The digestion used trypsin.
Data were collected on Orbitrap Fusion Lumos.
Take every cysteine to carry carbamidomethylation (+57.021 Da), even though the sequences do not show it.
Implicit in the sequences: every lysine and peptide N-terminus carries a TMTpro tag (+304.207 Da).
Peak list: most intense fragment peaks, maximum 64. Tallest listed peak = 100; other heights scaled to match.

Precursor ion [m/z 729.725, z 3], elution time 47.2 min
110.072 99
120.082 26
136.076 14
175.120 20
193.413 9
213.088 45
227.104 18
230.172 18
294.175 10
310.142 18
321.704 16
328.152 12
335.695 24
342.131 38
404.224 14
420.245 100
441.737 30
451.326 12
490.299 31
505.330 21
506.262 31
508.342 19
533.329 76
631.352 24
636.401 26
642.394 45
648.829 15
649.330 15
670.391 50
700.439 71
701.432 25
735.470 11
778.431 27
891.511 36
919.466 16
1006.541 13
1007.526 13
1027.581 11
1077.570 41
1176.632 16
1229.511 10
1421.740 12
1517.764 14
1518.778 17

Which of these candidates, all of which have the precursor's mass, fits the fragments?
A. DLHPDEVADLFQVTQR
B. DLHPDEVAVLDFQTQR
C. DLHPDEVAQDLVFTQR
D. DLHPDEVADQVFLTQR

The answer is DLHPDEVADLFQVTQR, option A.

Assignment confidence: 0.90
Peak labels: 420.245 = b1, 110.072 = immonium H, 533.329 = b2, 670.391 = b3, 213.088 = int. PD, 642.394 = a3, 1077.570 = y9, 342.131 = int. PDE, 891.511 = y7, 506.262 = b6(2+), 441.737 = b5(2+), 778.431 = y6, 120.082 = immonium F, 335.695 = b3(2+), 631.352 = y5, 505.330 = a2, 175.120 = y1, 1518.778 = y13+i, 1176.632 = y10, 649.330 = b9(2+)+i, 648.829 = b9(2+), 404.224 = y3, 1517.764 = y13, 1006.541 = y8
Likely interfering peptide: GQPLPETLQLAVQGK (3+, m/z 729.78): 451.326 = y1, 490.299 = b2, 508.342 = y2, 636.401 = y3, 700.439 = b4, 735.470 = y4, 1027.581 = b7